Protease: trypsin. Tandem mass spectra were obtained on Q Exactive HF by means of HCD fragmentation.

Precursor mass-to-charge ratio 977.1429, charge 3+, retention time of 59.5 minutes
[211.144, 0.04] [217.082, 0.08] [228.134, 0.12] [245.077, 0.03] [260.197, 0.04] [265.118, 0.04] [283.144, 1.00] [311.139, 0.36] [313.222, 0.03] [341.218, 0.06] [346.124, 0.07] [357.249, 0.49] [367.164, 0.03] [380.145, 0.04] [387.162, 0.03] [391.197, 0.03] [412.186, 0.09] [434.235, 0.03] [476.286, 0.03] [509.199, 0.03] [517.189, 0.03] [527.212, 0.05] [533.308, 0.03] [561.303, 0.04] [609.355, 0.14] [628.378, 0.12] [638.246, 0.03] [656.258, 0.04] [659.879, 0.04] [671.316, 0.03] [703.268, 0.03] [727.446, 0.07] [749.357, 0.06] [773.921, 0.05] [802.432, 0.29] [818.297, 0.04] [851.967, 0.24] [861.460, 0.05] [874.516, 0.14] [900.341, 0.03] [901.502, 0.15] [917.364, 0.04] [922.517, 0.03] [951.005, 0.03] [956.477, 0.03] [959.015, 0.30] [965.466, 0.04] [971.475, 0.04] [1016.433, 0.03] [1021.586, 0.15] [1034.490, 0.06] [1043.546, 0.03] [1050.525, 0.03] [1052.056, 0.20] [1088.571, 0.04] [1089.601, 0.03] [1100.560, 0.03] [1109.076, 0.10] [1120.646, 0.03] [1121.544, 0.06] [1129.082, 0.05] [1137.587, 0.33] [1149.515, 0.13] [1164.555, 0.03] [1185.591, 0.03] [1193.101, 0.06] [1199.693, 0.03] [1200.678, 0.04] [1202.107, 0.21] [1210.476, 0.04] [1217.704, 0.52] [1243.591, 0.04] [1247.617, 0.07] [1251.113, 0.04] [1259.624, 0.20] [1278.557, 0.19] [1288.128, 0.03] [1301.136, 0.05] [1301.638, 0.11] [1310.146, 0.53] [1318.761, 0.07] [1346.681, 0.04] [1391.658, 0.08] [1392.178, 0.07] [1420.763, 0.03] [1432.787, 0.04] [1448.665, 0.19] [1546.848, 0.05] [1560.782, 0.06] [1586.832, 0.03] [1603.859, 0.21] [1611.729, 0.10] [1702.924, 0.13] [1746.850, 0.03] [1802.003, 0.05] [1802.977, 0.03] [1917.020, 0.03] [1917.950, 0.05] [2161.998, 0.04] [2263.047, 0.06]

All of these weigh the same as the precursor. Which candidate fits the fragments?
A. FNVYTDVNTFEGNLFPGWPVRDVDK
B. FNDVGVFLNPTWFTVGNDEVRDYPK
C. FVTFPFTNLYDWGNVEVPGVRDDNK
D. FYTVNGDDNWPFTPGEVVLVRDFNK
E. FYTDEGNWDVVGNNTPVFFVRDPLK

(E)
Count the b and y ions that match: 2 for A, 2 for B, 2 for C, 6 for D and 32 for E.

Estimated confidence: near certain, 99%
Peak annotations:
* 283.144 = a2
* 1310.146 = y23^2
* 1217.704 = y10
* 357.249 = y3
* 311.139 = b2
* 1137.587 = y20^2
* 959.015 = y17^2
* 802.432 = y14^2
* 851.967 = y15^2
* 1202.107 = y21^2
* 1603.859 = y14
* 1259.624 = y22^2
* 1052.056 = y18^2
* 901.502 = y16^2
* 1021.586 = y8
* 609.355 = y10^2
* 874.516 = y7
* 1702.924 = y15
* 628.378 = y5
* 1301.638 = y23-NH3^2
* 1109.076 = y19^2
* 412.186 = b3
* 217.082 = int TD
* 727.446 = y6
* 346.124 = int TDE
* 1318.761 = y11
* 1193.101 = y21-H2O^2
* 1129.082 = y20-NH3^2
* 773.921 = y13^2
* 1546.848 = y13
* 527.212 = b4
* 1802.003 = y16
* 1301.136 = y23-H2O^2
* 1251.113 = y22-NH3^2
* 971.475 = precursor-NH3^3
* 211.144 = int PL
* 380.145 = int YTD
* 656.258 = b5
* 265.118 = int YT
* 1432.787 = y12
* 1200.678 = y10-NH3
* 659.879 = y11^2
* 1210.476 = b10-NH3
* 260.197 = y2
* 387.162 = int GNNT
* 1120.646 = y9
* 638.246 = b5-H2O
* 509.199 = b4-H2O
* 1043.546 = y18-NH3^2
* 1586.832 = y14-NH3
* 1917.020 = y17
* 245.077 = int DE
* 1100.560 = y19-NH3^2
* 1199.693 = y10-H2O